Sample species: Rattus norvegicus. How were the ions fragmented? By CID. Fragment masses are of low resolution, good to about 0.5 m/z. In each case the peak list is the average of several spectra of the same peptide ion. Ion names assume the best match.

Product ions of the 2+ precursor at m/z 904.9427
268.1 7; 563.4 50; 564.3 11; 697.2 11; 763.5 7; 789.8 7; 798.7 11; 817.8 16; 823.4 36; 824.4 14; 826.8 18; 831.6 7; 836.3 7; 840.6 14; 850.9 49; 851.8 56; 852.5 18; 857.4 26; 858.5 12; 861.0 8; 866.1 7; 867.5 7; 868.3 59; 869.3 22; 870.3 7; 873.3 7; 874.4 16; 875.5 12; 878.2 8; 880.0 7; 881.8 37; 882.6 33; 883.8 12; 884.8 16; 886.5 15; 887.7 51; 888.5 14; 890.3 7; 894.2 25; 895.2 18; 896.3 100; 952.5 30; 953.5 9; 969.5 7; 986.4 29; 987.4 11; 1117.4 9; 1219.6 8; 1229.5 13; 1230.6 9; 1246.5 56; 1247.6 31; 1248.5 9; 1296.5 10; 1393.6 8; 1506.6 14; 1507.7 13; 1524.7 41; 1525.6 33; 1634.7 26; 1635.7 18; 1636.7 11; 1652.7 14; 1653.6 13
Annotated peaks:
| m/z | ion |
|---|---|
| 896.3 | precursor-H2O^2 |
| 1246.5 | b10 |
| 563.4 | y4 |
| 1524.7 | y12 |
| 823.4 | y6 |
| 1525.6 | y12+i |
| 1247.6 | b10+i |
| 952.5 | y7 |
| 986.4 | b8 |
| 857.4 | b7 |
| 1634.7 | b13 |
| 826.8 | y13^2 |
| 817.8 | b13^2 or y13-H2O^2 |
| 1506.6 | b12 |
| 1652.7 | y13 |
| 824.4 | y6+i |
| 1229.5 | b10-NH3 |
| 1653.6 | y13+i |
| 1507.7 | b12+i |
| 858.5 | b7+i |
| 564.3 | y4+i |
| 987.4 | b8+i |
| 1296.5 | y10 |
| 1230.6 | b10-NH3+i |
| 1117.4 | b9 |
| 953.5 | y7+i |
| 1393.6 | b11 |
| 969.5 | b8-NH3 |
| 268.1 | b2-NH3 |
Putative peptide: RKPMSQEEMEFIQR (firm, 99%)
PTMs: none
Monoisotopic mass: 1807.8709 Da